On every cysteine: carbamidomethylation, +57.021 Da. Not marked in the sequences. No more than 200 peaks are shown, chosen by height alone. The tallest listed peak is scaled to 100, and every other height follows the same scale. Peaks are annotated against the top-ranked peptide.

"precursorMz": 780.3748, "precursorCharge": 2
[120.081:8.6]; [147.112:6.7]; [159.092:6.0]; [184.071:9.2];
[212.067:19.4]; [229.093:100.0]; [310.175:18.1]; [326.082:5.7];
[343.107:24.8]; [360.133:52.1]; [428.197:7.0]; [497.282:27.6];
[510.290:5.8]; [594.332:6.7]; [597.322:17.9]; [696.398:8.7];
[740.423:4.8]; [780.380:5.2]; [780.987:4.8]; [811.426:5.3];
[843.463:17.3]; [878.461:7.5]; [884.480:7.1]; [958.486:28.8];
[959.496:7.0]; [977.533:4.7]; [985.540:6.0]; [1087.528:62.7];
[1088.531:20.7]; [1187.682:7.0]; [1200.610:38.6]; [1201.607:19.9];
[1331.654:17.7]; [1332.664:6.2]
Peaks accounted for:
147.112 → y1 +K
310.175 → y2 +Y
510.290 → y4 +TV
597.322 → y5 +S
843.463 → y7 +FV
958.486 → y8 +D
1087.528 → y9 +E
1200.610 → y10 +L
1331.654 → y11 +M
229.093 → b2 +NN
360.133 → b3 +M
212.067 → b2-NH3
343.107 → b3-NH3
120.081 → immonium F
959.496 → y8+i
1088.531 → y9+i
1201.607 → y10+i
1332.664 → y11+i
Best match: NNMLEDFVSTVYK, firm
Modified residues: none | Calculated monoisotopic mass: 1558.7337 Da | Precursor error: +0.8 ppm | Intensity explained: 79% | Bond coverage: 9 of 12 | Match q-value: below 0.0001 | Protein's organism: Nezara viridula | Order not fixed by the main ion series: F7-V8, T10-V11

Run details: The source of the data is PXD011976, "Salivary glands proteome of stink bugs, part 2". Organism of origin: Nezara viridula. Sample conditions: material: salivary glands; sex and stage: mature female; extract: soluble protein extract, trypsin digest. Protease used: trypsin. The measurements were made on Q Exactive Plus.